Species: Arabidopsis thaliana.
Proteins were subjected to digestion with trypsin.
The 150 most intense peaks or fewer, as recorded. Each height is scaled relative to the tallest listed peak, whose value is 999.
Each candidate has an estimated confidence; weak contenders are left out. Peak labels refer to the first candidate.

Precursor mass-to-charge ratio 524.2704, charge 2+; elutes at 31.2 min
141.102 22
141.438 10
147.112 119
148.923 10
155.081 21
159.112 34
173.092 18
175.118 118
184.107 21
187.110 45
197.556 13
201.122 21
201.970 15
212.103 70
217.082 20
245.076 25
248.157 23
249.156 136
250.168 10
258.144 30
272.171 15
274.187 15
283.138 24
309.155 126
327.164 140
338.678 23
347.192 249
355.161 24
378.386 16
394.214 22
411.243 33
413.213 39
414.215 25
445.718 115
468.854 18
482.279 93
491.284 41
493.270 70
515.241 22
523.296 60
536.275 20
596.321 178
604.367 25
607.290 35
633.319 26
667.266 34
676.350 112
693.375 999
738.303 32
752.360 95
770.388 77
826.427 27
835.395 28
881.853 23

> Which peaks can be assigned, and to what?
ion	m/z
y1	175.118
y2	274.187
y3	411.243
y4	482.279
y5	596.321
y6	693.375
y6++	347.192
b4	355.161
y3-NH3	394.214
y6-NH3	676.350
y6-NH3++	338.678
a4	327.164
internal-PN-CO	184.107
internal-PN	212.103
internal-PNA	283.138

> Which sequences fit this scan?
(pyro)-QGSVPNAHVR
Chance of being right: 99%